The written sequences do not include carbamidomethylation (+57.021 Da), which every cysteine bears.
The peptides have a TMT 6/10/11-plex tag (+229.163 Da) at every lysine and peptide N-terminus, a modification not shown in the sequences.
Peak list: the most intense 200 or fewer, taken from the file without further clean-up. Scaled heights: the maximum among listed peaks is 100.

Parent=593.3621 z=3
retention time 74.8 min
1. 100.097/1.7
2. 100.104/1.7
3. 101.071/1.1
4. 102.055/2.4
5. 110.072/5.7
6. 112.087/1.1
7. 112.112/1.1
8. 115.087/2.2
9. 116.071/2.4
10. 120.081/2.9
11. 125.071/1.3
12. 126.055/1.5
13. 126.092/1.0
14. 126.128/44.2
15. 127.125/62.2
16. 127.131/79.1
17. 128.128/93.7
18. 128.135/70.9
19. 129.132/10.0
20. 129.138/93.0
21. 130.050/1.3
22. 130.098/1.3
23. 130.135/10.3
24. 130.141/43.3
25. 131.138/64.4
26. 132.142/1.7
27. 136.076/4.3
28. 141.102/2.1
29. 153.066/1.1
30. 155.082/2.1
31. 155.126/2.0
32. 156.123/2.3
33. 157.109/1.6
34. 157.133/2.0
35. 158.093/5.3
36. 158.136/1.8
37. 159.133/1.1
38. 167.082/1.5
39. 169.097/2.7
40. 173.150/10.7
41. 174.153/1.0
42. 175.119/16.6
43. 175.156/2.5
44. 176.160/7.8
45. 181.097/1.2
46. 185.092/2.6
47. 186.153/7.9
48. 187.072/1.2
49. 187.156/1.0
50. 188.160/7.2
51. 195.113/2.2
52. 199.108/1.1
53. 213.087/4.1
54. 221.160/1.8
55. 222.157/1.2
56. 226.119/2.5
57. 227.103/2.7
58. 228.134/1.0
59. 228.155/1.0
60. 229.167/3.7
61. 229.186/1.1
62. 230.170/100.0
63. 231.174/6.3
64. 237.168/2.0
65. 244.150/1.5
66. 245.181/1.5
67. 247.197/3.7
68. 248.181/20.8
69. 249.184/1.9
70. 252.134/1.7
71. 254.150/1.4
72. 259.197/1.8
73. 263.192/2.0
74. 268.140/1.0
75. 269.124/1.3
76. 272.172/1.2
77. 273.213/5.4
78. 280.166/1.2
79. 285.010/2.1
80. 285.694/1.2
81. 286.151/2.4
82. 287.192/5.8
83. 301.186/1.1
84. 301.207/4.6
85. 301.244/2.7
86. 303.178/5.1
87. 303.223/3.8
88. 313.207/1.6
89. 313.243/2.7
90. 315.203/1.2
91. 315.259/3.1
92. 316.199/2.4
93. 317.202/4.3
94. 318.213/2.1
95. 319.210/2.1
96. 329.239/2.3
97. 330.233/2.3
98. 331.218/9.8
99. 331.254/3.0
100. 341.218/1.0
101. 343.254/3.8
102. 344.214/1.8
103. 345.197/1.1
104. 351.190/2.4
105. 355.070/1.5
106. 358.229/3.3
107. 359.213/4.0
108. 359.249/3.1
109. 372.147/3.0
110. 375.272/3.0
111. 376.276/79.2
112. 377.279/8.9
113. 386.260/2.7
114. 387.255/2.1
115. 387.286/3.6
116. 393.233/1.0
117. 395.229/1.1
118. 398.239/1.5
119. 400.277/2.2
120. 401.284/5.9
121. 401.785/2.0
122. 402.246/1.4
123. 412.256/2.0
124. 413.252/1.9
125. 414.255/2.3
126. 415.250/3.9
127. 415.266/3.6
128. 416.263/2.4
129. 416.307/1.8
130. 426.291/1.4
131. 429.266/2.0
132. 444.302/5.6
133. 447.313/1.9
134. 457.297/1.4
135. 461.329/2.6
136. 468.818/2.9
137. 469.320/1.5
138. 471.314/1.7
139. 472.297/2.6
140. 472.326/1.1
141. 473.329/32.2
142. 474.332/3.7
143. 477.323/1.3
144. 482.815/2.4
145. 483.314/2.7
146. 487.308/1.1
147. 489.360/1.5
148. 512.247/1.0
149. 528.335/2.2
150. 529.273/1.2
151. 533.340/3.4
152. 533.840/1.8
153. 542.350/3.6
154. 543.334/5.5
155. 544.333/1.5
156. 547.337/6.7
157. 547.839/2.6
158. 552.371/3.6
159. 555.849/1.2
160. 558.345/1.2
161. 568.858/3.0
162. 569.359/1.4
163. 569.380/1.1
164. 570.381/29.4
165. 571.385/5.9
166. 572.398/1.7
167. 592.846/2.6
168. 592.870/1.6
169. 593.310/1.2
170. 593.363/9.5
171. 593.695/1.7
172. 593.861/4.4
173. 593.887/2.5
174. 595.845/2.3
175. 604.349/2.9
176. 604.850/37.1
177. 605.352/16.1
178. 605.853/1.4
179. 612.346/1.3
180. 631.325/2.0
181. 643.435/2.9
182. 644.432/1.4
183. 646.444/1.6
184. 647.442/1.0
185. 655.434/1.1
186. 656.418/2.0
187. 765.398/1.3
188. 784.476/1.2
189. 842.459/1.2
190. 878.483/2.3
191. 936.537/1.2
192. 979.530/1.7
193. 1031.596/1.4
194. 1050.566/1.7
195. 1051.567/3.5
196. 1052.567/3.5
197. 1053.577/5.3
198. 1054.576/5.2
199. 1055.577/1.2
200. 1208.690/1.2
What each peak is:
  376.276 y1 +K
  473.329 y2 +P
  237.168 y2 2+
  570.381 y3 +P
  285.694 y3 2+
  331.218 b1 +T
  444.302 b2 +L
  401.284 b3 2+ +K
  482.815 b4 2+ +Y
  547.337 b5 2+ +E
  1208.690 b6 +D
  604.850 b6 2+
  359.249 y1-NH3
  552.371 y3-H2O
  426.291 b2-H2O
  595.845 b6-H2O 2+
  303.223 a1
  416.307 a2
  593.363 parent 3+
  765.398 int KYED
  102.055 imm E
  136.076 imm Y
  230.170 tag ion
  126.128 tag reporter
  127.125 tag reporter
  127.131 tag reporter
  128.128 tag reporter
  128.135 tag reporter
  129.132 tag reporter
  129.138 tag reporter
  130.135 tag reporter
  130.141 tag reporter
  131.138 tag reporter
  132.142 tag reporter 13C
  231.174 tag ion 13C
  377.279 y1 13C
  401.785 b3 2+ 13C
  474.332 y2 13C
  483.314 b4 2+ 13C
  547.839 b5 2+ 13C
  571.385 y3 13C
  593.695 parent 3+ 13C
  605.352 b6 2+ 13C
  605.853 b6 2+ 13C2
Peptide call: TLKYEDPPK
Estimated confidence: firm
Elemental formula: C74[13C]12H139N14[15N]3O22; Matched intensity: 71%; Bond coverage: 8 of 8; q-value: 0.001; Precursor neutral mass: 1777.064 Da

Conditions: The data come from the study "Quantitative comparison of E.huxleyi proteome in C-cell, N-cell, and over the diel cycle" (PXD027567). The material is from Emiliania huxleyi. Cleavage enzyme: trypsin. The instrument in this experiment was Q Exactive HF; ions were fragmented by HCD.